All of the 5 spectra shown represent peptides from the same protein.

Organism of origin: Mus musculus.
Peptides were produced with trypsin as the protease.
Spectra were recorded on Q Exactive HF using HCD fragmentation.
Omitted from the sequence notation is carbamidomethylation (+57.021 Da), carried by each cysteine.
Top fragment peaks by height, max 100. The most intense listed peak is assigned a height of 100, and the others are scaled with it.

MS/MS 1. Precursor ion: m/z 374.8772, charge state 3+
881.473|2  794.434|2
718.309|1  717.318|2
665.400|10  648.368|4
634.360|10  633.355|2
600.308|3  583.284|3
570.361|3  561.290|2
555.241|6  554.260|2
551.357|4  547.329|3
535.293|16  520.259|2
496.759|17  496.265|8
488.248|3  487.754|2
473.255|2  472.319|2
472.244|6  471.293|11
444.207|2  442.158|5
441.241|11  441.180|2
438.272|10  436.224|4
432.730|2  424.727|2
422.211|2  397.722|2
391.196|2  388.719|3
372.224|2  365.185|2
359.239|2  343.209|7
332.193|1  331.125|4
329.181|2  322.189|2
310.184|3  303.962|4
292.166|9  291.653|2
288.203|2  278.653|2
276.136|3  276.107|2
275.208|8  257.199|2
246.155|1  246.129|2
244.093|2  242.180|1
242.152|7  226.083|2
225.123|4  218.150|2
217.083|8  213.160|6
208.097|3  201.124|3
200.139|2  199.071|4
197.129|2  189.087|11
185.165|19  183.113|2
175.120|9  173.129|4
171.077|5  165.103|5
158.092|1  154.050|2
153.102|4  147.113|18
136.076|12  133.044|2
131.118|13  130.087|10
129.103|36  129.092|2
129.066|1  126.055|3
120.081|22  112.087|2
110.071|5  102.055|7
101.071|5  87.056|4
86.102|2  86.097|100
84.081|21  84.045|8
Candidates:
* LQSENLYKK (secure)
Ions assigned: 86.097 -> immonium L/I, 129.103 -> y1-H2O, 84.081 -> immonium K-NH3, 147.113 -> y1, 496.759 -> y8-NH3++, 136.076 -> immonium Y, 441.241 -> y7++, 665.400 -> y5, 438.272 -> y3, 130.087 -> y1-NH3, 496.265 -> y8-H2O++, 275.208 -> y2, 84.045 -> immonium E-H2O, 102.055 -> immonium E, 242.152 -> b2, 555.241 -> b5-NH3, 101.071 -> immonium Q, 648.368 -> y5-NH3, 551.357 -> y4, 87.056 -> immonium N, 225.123 -> b2-NH3, 331.125 -> int. SEN, 388.719 -> y6-H2O++, 554.260 -> b5-H2O, 329.181 -> b3, 257.199 -> y2-H2O, 391.196 -> int. NLY, 794.434 -> y6, 397.722 -> y6++, 881.473 -> y7, 432.730 -> y7-NH3++, 444.207 -> int. SENL

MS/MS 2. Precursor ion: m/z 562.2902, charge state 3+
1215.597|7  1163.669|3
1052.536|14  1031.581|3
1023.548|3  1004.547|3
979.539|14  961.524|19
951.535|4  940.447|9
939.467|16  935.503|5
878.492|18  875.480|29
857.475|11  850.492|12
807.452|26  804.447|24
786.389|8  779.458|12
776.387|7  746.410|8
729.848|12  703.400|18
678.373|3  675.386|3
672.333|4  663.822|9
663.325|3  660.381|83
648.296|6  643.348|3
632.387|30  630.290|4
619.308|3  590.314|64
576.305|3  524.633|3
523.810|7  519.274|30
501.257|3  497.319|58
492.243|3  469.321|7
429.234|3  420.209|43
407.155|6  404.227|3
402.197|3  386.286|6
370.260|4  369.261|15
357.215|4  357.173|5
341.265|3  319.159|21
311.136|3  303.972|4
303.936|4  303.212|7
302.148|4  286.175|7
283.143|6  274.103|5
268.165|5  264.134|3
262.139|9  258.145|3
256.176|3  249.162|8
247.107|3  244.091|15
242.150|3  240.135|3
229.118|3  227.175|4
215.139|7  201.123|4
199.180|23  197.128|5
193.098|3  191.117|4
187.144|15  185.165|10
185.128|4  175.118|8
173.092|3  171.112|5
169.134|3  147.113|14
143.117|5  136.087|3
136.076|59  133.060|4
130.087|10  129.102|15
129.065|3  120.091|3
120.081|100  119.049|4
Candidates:
* ILDQYLYKEGWEK (secure)
Ions assigned: 136.076 -> immonium Y, 199.180 -> a2, 939.467 -> y7, 129.102 -> y1-H2O, 1052.536 -> y8, 147.113 -> y1, 729.848 -> y11++, 130.087 -> y1-NH3, 663.822 -> y10-NH3++, 786.389 -> y12++, 746.410 -> b6, 776.387 -> y6, 1215.597 -> y9, 648.296 -> y5, 227.175 -> b2, 672.333 -> y10++, 630.290 -> y5-H2O, 258.145 -> y2-H2O, 663.325 -> y10-H2O++

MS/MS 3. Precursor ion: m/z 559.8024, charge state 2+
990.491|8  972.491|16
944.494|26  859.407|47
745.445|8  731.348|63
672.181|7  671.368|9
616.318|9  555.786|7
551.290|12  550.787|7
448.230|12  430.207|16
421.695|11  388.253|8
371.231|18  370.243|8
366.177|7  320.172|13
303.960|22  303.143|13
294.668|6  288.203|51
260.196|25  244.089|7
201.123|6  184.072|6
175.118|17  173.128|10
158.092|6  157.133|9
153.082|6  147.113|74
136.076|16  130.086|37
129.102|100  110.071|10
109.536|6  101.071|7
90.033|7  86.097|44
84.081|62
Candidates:
* YRQPADQLK (secure)
Ions assigned: 129.102 -> y1-H2O, 147.113 -> y1, 731.348 -> b6, 84.081 -> immonium K-NH3, 859.407 -> b7, 86.097 -> immonium L/I, 130.086 -> y1-NH3, 944.494 -> a8, 260.196 -> y2, 371.231 -> y3-NH3, 972.491 -> b8, 136.076 -> immonium Y, 430.207 -> b7++, 320.172 -> b2, 303.143 -> b2-NH3, 551.290 -> prec-NH3++, 448.230 -> b3, 421.695 -> b7-NH3++, 616.318 -> b5, 671.368 -> y6, 370.243 -> y3-H2O, 388.253 -> y3, 101.071 -> immonium Q, 366.177 -> b6++

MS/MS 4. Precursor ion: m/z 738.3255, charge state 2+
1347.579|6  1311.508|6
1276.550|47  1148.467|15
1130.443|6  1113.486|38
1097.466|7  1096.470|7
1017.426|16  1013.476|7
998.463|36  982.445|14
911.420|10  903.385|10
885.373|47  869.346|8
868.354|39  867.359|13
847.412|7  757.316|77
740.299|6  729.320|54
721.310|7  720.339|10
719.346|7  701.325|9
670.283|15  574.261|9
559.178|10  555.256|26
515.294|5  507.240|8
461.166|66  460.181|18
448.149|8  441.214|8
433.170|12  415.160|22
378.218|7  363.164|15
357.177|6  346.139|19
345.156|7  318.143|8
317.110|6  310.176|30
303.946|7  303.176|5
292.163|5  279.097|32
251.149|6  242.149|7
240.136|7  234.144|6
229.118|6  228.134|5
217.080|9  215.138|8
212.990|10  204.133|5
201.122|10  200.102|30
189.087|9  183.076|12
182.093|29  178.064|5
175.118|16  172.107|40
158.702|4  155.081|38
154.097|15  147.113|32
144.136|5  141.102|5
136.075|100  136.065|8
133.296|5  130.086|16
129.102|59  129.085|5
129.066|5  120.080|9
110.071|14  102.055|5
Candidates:
* QAYDLQSDNMYK (secure)
Ions assigned: 136.075 -> immonium Y, 757.316 -> y6, 461.166 -> b4-NH3, 129.102 -> y1-H2O, 729.320 -> prec-H2O++, 1276.550 -> y10, 885.373 -> y7, 172.107 -> a2, 868.354 -> y7-NH3, 1113.486 -> y9, 998.463 -> y8, 147.113 -> y1, 279.097 -> int. YD, 200.102 -> b2, 310.176 -> y2, 182.093 -> b2-H2O, 555.256 -> y4, 346.139 -> b3-NH3, 460.181 -> b4-H2O, 130.086 -> y1-NH3, 1017.426 -> b9-H2O, 363.164 -> b3, 1148.467 -> b10-H2O, 670.283 -> y5, 867.359 -> y7-H2O, 183.076 -> b2-NH3, 201.122 -> int. DL-CO, 903.385 -> b8-H2O, 701.325 -> b6-H2O, 448.149 -> int. SDNM, 441.214 -> y3, 345.156 -> b3-H2O, 242.149 -> int. LQ, 1097.466 -> y9-NH3 13C, 1096.470 -> y9-NH3, 317.110 -> int. SDN, 1347.579 -> y11, 740.299 -> y6-NH3, 229.118 -> int. DL, 357.177 -> int. DLQ, 292.163 -> y2-H2O

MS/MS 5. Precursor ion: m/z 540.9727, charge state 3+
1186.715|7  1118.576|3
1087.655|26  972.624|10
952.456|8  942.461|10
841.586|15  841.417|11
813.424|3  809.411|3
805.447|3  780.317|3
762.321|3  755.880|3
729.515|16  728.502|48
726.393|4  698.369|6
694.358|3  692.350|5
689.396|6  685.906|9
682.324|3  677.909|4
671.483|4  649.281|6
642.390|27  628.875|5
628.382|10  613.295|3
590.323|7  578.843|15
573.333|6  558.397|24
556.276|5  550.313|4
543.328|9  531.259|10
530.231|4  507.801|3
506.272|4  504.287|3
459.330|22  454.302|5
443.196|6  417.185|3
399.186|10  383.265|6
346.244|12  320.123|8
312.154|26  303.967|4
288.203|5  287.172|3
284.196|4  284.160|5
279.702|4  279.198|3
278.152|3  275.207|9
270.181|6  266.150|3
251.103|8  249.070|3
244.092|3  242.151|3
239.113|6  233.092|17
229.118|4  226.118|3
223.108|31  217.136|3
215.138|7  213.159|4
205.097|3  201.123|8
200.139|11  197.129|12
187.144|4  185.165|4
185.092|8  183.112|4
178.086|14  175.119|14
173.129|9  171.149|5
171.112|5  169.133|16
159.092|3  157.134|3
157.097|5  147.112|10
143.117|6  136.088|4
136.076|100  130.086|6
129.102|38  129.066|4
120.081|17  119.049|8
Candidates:
* YSSPVDMLGIVLAKK (secure)
Ions assigned: 136.076 -> immonium Y, 728.502 -> y7, 129.102 -> y1-H2O, 223.108 -> a2, 642.390 -> y12++, 1087.655 -> y10, 312.154 -> int. PVD, 558.397 -> y5, 459.330 -> y4, 233.092 -> b2-H2O, 169.133 -> int. PV-CO, 841.586 -> y8, 346.244 -> y3, 197.129 -> int. PV, 200.139 -> int. AK, 972.624 -> y9, 147.112 -> y1, 399.186 -> int. SPVD, 275.207 -> y2, 685.906 -> y13++, 185.092 -> int. SP, 251.103 -> b2, 320.123 -> b3-H2O, 1186.715 -> y11, 270.181 -> int. GIV, 383.265 -> int. LGIV, 130.086 -> y1-NH3, 649.281 -> b6, 443.196 -> int. PVDM, 143.117 -> int. LG-CO, 171.112 -> int. LG, 157.097 -> int. SP-CO, 284.160 -> int. SPV, 556.276 -> int. PVDML, 185.165 -> int. IV-CO, 213.159 -> int. IV, 671.483 -> y6, 284.196 -> int. LGI, 279.702 -> y5++, 266.150 -> int. SPV-H2O, 780.317 -> b7

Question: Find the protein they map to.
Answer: Nebulin (Neb, A0A571BF58).